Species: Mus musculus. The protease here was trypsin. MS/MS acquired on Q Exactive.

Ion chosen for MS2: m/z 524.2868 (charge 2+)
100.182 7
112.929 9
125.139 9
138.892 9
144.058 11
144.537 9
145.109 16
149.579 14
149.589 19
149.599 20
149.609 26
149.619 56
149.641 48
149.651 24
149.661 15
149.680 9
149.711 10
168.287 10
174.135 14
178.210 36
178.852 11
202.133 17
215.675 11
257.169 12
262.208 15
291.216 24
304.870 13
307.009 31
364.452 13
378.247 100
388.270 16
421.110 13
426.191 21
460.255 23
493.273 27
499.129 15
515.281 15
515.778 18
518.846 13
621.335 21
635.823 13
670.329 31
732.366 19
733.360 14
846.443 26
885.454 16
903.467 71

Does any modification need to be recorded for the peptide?
Yes. Mods: an iTRAQ 4-plex tag on the N-terminus and an iTRAQ 4-plex tag on K7.

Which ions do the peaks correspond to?
- 291.216: y1
- 378.247: y2
- 493.273: y3
- 621.335: y4
- 846.443: y6
- 202.133: b1
- 670.329: b5
- 732.366: y5-NH3
- 174.135: a1
- 515.281: p-H2O^2+
- 515.778: p-NH3^2+
- 145.109: tag ion

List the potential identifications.
[iTRAQ4plex]-GPQQDSK[iTRAQ4plex], secure, 99%

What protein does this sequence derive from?
Coiled coil domain containing 200 (Ccdc200, A0A1B0GSX1), residues 54 to 60.

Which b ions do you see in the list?
b1 and b5.

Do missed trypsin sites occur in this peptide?
No site was missed.

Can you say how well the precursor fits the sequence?
The calculated m/z comes out at 524.2873, for an error of -0.9 ppm.